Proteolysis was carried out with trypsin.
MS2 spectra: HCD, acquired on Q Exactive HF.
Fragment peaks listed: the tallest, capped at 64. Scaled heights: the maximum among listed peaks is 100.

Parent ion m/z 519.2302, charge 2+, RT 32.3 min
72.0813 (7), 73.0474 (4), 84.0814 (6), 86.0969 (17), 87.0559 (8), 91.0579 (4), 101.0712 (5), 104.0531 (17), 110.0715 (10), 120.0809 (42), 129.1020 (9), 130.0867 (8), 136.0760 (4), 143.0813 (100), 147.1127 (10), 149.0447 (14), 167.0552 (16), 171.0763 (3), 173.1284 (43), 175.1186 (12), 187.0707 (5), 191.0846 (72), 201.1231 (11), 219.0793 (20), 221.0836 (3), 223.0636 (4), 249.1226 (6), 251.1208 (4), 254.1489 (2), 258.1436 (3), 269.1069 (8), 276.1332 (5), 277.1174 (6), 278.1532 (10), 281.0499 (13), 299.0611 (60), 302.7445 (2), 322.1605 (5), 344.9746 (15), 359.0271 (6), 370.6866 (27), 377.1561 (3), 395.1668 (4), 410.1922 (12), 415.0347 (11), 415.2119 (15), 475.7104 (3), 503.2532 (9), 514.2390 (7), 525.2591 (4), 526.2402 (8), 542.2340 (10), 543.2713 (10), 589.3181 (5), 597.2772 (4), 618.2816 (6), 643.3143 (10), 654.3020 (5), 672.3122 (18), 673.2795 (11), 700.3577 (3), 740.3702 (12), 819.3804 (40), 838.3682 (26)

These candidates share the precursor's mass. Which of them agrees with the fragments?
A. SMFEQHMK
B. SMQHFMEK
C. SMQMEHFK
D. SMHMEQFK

A, SMFEQHMK.

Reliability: 99%
Marked peaks:
84.0814: immonium K-NH3
101.0712: immonium Q
104.0531: immonium M
110.0715: immonium H
120.0809: immonium F
129.1020: y1-H2O
130.0867: y1-NH3
147.1127: y1
191.0846: a2
219.0793: b2
278.1532: y2
377.1561: int(EQH-H2O)
395.1668: int(EQH)
410.1922: y6^2+
415.2119: y3
475.7104: y7^2+
525.2591: y4-H2O
526.2402: y4-NH3
542.2340: int(FEQH)
543.2713: y4
654.3020: y5-H2O
672.3122: y5
819.3804: y6